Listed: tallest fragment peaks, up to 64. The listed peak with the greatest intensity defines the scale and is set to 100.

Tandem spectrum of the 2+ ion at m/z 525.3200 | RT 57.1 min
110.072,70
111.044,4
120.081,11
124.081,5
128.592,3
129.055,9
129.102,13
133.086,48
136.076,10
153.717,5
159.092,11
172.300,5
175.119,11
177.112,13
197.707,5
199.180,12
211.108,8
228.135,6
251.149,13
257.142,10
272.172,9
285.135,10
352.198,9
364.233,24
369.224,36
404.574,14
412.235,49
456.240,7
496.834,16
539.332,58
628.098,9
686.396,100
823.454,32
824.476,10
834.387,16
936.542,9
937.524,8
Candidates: {"ILHFGLPPR": "confident"}
Calculated monoisotopic mass: 1048.6182 Da; Mass error: +6.9 ppm; Share of listed intensity explained: 67%; Cleavages seen: 7 of 8; Protein's organism: Homo sapiens; Residues whose order the peaks leave open: G5-L6
Identified fragments: y1 = 175.119 | y2 = 272.172 | y3 = 369.224 | y5 = 539.332 | y6 = 686.396 | y7 = 823.454 | y7^2 = 412.235 | y8 = 936.542 | b3 = 364.233 | y3-NH3 = 352.198 | a2 = 199.180 | internal-LH = 251.149 | internal-HF-CO = 257.142 | internal-HF = 285.135 | Imm-H = 110.072 | Imm-F = 120.081

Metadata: Sample origin: Homo sapiens. Fragmentation = HCD.